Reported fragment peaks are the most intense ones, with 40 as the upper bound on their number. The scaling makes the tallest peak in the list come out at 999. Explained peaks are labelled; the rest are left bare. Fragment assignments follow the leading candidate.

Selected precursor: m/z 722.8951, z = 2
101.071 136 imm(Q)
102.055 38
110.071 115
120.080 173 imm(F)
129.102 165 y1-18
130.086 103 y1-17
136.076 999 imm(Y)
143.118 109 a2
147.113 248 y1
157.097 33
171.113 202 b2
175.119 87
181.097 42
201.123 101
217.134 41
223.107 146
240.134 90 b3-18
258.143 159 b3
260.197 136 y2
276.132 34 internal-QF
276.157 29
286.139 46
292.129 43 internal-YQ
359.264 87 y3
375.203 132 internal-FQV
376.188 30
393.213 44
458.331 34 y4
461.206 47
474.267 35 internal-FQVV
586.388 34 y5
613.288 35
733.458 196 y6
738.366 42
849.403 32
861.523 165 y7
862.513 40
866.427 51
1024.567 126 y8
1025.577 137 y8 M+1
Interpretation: LGSYYQFQVVIK
Estimated probability: 99%
Alternative assignments: none
Modifications: none
Elemental formula: C70H105N15O18
Precursor error: -0.4 ppm
Matched intensity: 78%
Backbone bonds with an ion: 10 of 11
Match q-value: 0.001
Protein match: Glycine--tRNA ligase alpha subunit (glyQ, P56453)
Species: Helicobacter pylori
Precursor neutral mass: 1443.776 Da

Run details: The sample: organism: Helicobacter pylori. The digestion used trypsin.